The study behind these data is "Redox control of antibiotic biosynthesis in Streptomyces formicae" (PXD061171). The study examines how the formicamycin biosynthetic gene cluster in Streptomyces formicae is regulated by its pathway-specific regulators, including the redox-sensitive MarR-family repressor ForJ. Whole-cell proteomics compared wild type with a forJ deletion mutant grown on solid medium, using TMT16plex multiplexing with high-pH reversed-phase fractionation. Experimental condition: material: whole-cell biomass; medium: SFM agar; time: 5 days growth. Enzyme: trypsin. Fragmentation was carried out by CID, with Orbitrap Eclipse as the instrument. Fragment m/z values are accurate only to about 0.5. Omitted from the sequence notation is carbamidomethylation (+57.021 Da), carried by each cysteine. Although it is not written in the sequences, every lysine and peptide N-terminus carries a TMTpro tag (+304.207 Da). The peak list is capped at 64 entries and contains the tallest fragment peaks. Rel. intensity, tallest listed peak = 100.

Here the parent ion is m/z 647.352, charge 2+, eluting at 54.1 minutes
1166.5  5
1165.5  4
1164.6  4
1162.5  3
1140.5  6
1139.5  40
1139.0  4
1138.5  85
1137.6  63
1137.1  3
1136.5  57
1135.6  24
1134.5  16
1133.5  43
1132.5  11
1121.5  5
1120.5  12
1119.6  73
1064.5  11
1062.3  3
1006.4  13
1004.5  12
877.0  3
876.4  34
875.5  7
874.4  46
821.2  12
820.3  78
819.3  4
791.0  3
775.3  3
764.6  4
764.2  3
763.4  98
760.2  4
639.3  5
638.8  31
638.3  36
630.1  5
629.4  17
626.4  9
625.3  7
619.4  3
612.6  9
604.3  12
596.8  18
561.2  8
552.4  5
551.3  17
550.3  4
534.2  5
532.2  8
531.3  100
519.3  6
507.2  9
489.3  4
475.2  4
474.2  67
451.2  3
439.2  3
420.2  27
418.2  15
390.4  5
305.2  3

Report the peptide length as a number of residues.
8 residues.

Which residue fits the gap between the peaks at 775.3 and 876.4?
Gap 101.1: threonine (T), residue mass 101.0.

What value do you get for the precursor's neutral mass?
Computed: 1292.689 Da. Method: (m/z − 1.00728) × 2.

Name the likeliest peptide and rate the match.
LTEDLQDR
Posterior probability: 99%
Other contenders: none

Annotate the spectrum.
y4 531.3; b4 763.4; b7 1119.6; precursor-H2O 2+ 638.3; y7 876.4; y3 or b1 418.2; b7 iso1 1120.5; b6 1004.5; y4 iso1 532.2; b2 519.3; a1 390.4; y6 775.3

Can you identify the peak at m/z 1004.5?
Assignment for m/z 1004.5: b6, i.e. the first 6 residues (LTEDLQ), charge 1+.

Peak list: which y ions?
y4, y6 and y7.